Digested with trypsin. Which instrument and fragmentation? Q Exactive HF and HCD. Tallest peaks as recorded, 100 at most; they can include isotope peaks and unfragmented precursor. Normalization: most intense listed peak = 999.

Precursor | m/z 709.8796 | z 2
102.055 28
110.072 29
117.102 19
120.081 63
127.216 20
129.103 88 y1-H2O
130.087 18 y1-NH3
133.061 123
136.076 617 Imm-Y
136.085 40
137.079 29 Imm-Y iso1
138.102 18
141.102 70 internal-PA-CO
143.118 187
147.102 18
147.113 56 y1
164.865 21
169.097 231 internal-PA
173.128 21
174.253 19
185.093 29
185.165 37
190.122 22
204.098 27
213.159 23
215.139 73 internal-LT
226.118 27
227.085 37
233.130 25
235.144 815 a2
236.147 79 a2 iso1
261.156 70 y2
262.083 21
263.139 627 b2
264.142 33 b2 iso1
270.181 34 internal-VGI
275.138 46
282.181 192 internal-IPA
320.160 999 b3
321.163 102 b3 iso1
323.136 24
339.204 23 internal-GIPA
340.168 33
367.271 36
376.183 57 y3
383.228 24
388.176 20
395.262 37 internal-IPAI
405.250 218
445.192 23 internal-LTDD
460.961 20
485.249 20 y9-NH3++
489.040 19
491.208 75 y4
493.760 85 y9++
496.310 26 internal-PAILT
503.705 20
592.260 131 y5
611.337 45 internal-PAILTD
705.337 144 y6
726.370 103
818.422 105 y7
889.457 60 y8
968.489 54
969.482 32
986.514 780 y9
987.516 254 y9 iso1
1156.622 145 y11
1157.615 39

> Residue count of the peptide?
Peptide length = 13 residues.

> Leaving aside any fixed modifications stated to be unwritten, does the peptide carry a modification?
None.

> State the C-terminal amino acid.
Lysine, K.

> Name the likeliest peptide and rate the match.
YVGIPAILTDDNK [0.99]